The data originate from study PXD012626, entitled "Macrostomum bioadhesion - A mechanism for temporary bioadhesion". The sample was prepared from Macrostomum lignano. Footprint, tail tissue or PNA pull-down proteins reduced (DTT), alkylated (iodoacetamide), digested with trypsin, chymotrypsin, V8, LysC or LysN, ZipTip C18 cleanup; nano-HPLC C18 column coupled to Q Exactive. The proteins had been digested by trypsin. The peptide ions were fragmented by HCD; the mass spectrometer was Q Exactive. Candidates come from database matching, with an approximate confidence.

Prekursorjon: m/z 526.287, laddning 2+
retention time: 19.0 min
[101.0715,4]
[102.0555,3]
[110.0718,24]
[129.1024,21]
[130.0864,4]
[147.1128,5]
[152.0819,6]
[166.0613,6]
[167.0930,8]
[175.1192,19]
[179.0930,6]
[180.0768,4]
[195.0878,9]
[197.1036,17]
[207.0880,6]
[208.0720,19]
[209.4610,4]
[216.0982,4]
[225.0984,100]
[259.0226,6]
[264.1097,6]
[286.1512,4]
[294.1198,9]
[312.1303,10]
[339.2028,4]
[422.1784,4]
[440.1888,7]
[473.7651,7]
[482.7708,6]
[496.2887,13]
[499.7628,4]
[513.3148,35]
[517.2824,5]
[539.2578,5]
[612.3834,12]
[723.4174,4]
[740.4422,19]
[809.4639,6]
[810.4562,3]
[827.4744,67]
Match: SHSQVPLQR
Probability: 0.99
Modified residues: none
Calculated monoisotopic mass: 1050.5570 Da
Matched intensity: 77%
Bonds covered: 6 of 8
Precursor neutral mass: 1050.559 Da
Stretches of unproven order: P6-Q8
What each peak is: 225.0984 -> b2 | 827.4744 -> y7 | 513.3148 -> y4 | 110.0718 -> immonium H | 740.4422 -> y6 | 175.1192 -> y1 | 197.1036 -> a2 | 496.2887 -> y4-NH3 | 612.3834 -> y5 | 312.1303 -> b3 | 294.1198 -> b3-H2O | 473.7651 -> y8-H2O^2 | 440.1888 -> b4 | 207.0880 -> b2-H2O | 482.7708 -> y8^2 | 809.4639 -> y7-H2O | 517.2824 -> precursor-H2O^2 | 539.2578 -> b5 | 422.1784 -> b4-H2O | 286.1512 -> y2-NH3 | 216.0982 -> int(SQ) | 339.2028 -> int(PLQ) | 101.0715 -> immonium Q | 723.4174 -> y6-NH3